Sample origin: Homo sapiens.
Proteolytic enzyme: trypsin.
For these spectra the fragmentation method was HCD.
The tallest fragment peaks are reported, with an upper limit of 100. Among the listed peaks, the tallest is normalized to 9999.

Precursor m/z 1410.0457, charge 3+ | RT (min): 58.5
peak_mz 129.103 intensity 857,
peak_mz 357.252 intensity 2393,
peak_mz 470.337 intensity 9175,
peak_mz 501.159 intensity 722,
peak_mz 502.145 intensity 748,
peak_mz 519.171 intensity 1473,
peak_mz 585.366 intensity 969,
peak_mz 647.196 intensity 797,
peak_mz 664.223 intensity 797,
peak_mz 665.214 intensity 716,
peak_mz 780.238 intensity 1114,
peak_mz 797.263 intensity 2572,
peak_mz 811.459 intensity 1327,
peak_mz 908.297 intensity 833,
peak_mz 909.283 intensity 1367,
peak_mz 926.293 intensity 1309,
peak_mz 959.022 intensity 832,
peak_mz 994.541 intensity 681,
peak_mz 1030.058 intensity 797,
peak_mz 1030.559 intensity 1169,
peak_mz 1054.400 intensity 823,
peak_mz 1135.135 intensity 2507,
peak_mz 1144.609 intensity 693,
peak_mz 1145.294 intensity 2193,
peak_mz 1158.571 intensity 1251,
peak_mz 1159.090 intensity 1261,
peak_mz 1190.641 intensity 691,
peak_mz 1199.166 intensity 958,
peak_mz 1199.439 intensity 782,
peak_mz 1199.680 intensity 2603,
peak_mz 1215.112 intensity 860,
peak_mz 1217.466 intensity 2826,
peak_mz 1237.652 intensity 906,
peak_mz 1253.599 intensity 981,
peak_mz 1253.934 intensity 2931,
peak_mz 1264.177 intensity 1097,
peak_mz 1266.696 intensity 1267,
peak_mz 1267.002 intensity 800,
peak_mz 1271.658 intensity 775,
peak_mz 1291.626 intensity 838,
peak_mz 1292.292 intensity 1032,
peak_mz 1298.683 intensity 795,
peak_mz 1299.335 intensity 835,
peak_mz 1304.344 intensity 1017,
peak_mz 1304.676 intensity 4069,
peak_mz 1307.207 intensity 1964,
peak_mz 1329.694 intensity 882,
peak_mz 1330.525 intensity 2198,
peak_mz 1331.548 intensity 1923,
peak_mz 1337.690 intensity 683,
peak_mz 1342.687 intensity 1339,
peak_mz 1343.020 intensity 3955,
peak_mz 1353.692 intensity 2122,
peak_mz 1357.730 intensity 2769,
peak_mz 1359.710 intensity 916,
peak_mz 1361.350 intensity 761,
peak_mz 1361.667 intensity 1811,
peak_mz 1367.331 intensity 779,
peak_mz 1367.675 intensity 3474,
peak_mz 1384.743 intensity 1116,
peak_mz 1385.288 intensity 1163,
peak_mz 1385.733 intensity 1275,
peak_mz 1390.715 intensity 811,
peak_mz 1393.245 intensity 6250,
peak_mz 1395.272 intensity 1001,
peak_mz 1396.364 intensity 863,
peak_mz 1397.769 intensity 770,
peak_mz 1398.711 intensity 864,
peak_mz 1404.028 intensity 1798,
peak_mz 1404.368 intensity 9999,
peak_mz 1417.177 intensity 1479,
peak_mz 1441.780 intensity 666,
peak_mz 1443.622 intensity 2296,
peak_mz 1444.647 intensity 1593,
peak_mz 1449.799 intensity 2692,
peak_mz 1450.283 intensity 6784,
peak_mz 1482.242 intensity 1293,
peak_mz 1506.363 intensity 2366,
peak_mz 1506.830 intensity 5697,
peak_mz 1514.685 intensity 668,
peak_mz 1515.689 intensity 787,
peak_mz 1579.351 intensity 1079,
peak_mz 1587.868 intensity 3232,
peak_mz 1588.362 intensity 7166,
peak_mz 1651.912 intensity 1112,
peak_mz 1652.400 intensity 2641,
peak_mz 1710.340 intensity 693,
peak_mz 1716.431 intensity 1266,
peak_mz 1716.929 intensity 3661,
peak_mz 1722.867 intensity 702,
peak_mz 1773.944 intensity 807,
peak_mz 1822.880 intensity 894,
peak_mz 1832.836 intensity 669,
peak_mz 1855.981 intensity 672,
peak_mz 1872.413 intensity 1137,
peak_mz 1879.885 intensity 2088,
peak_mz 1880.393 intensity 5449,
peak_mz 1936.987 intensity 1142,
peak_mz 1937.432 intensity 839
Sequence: SDDNSYDEKYLIATSEQPIAALHRDEWLRPEDLPIK
Estimated confidence: 0.99
Lower-ranked matches: nothing close
Modifications: none
Elemental formula: C187H287N49O63
Monoisotopic mass: 4227.0760 Da
Error: +9.3 ppm
Bonds covered: 22 of 35
Protein's organism: Homo sapiens
Measured neutral mass: 4227.115 Da
Residues whose order the peaks leave open: S1-D2, N4-S5, S15-E16, P18-I19, L22-D25, E26-R29, P30-E31, P34-K36
Peak identities: 357.252 y3, 470.337 y4, 585.366 y5, 811.459 y7, 959.022 y15²⁺, 994.541 y16²⁺, 1030.058 y17²⁺, 1135.135 y19²⁺, 1199.166 y20²⁺, 1307.207 y22²⁺, 1357.730 y23²⁺, 1393.245 y24²⁺, 1449.799 y25²⁺, 1587.868 y27²⁺, 1651.912 y28²⁺, 1716.431 y29²⁺, 1773.944 y30²⁺, 1304.344 y33³⁺, 1342.687 y34³⁺, 519.171 b5, 797.263 b7, 926.293 b8, 1054.400 b9, 1217.466 b10, 1443.622 b12, 1514.685 b13, 1417.177 b25²⁺, 1879.885 b32²⁺, 129.103 y1-H2O, 1190.641 y20-NH3²⁺, 1298.683 y22-NH3²⁺, 1384.743 y24-NH3²⁺, 1579.351 y27-NH3²⁺, 501.159 b5-H2O, 502.145 b5-NH3, 664.223 b6-H2O, 665.214 b6-NH3, 780.238 b7-NH3, 908.297 b8-H2O, 909.283 b8-NH3, 1199.439 b10-H2O, 1404.028 precursor-H2O³⁺, 1404.368 precursor-NH3³⁺, 1030.559 y17²⁺+i, 1304.676 y33³⁺+i, 1343.020 y34³⁺+i, 1515.689 b13+i, 1588.362 y27²⁺+i, 1652.400 y28²⁺+i, 1716.929 y29²⁺+i, 1880.393 b32²⁺+i